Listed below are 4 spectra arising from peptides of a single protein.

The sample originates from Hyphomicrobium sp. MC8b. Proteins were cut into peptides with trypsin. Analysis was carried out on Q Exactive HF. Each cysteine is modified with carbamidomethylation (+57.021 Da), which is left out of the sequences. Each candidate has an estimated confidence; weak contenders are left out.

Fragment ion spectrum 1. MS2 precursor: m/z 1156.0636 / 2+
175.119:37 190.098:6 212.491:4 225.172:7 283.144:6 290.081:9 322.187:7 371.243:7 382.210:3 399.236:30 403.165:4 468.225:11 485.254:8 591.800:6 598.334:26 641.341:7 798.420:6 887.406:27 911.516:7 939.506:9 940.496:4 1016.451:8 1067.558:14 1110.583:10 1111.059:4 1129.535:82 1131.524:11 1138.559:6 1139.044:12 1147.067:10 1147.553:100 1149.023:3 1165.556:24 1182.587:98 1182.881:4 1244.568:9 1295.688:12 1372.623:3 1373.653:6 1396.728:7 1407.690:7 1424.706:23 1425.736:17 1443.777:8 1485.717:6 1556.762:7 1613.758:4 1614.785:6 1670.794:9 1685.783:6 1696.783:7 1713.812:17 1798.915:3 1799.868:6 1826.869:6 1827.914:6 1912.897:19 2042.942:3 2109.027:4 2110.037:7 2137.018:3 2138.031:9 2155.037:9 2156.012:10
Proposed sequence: RIEGGQGGAIQDIECELYFR, 99%
Fragment matches: 175.12 [y1]; 290.08 [int. EC]; 322.19 [y2]; 371.24 [a3]; 382.21 [b3-NH3]; 399.24 [b3]; 403.17 [int. IEC]; 468.23 [y3-NH3]; 485.25 [y3]; 591.80 [b12^2+]; 598.33 [y4]; 641.34 [b6]; 887.41 [y6]; 939.51 [b10]; 1016.45 [y7]; 1067.56 [b11]; 1129.54 [y8]; 1147.07 [precursor-H2O^2+]; 1147.55 [precursor-NH3^2+]; 1165.56 [b12-NH3]; 1182.59 [b12]; 1244.57 [y9]; 1295.69 [b13]; 1372.62 [y10]; 1396.73 [a14]; 1407.69 [b14-NH3]; 1424.71 [b14]; 1485.72 [y11]; 1556.76 [y12]; 1613.76 [y13]; 1670.79 [y14]; 1696.78 [b16-NH3]; 1713.81 [b16]; 1826.87 [b17]; 1912.90 [y17]; 2109.03 [a19]; 2110.04 [a19 M+1]; 2137.02 [b19]; 2155.04 [y19]

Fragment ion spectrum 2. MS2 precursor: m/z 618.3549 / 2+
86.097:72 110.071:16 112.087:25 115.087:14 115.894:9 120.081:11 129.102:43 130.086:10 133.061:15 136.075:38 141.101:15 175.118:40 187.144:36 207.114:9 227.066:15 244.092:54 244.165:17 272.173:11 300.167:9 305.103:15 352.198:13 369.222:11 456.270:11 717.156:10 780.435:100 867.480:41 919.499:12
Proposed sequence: IWRPLSNPPR, 99%
Fragment matches: 86.10 [imm. L/I]; 112.09 [imm. R-NH3]; 175.12 [y1]; 272.17 [y2]; 300.17 [b2]; 352.20 [y3-NH3]; 369.22 [y3]; 456.27 [b3]; 780.44 [y7]; 867.48 [b7]; 919.50 [y8-NH3]

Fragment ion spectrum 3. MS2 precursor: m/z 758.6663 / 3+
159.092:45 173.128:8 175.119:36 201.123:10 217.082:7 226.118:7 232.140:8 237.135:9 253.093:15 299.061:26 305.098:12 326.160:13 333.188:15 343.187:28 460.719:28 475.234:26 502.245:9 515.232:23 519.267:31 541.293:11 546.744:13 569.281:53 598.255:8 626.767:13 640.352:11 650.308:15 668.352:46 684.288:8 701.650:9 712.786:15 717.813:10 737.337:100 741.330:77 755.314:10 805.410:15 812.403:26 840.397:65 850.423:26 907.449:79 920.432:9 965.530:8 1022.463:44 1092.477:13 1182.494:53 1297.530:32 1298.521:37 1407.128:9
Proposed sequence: GDWRPEVHDCDGLSMWTGR, 99%
Fragment matches: 159.09 [imm. W]; 173.13 [int. LS-CO]; 175.12 [y1]; 201.12 [int. LS]; 232.14 [y2]; 237.14 [int. VH]; 253.09 [int. HD]; 333.19 [y3]; 343.19 [int. WR]; 502.25 [y4-NH3]; 515.23 [b4]; 519.27 [y4]; 546.74 [b9^2+]; 569.28 [int. WRPE]; 626.77 [b10^2+]; 650.31 [y5]; 712.79 [b12^2+]; 737.34 [y6]; 741.33 [b6]; 812.40 [a7]; 840.40 [b7]; 850.42 [y7]; 907.45 [y8]; 1022.46 [y9]; 1092.48 [b9]; 1182.49 [y10]; 1297.53 [y11]

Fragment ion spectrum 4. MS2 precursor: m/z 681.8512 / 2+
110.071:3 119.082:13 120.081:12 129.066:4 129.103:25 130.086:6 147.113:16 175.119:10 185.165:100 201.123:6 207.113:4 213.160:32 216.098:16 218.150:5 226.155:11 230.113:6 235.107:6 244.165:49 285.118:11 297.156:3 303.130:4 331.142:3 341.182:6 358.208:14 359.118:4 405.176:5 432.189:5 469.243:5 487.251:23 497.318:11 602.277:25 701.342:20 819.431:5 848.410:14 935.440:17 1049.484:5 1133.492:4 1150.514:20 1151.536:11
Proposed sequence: IVTNSFLDDNPK, 99%
Fragment matches: 120.08 [imm. F]; 129.10 [y1-H2O]; 130.09 [y1-NH3]; 147.11 [y1]; 185.17 [a2]; 201.12 [int. VT]; 207.11 [int. SF-CO]; 213.16 [b2]; 216.10 [int. TN]; 226.16 [y2-H2O]; 235.11 [int. SF]; 244.17 [y2]; 285.12 [int. TNS-H2O]; 303.13 [int. TNS]; 341.18 [y3-NH3]; 358.21 [y3]; 701.34 [y6]; 848.41 [y7]; 935.44 [y8]; 1049.48 [y9]; 1133.49 [y10-NH3]

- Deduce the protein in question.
  Glucans biosynthesis protein (SAMN04488557_0196, A0A1I7MTW9, Hyphomicrobium facile).

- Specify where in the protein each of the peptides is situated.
  RIEGGQGGAIQDIECELYFR (233-252), GDWRPEVHDCDGLSMWTGR (278-296), IWRPLSNPPR (300-309), IVTNSFLDDNPK (310-321).

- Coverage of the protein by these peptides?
  The protein has 520 residues and they cover 61 of them (12%).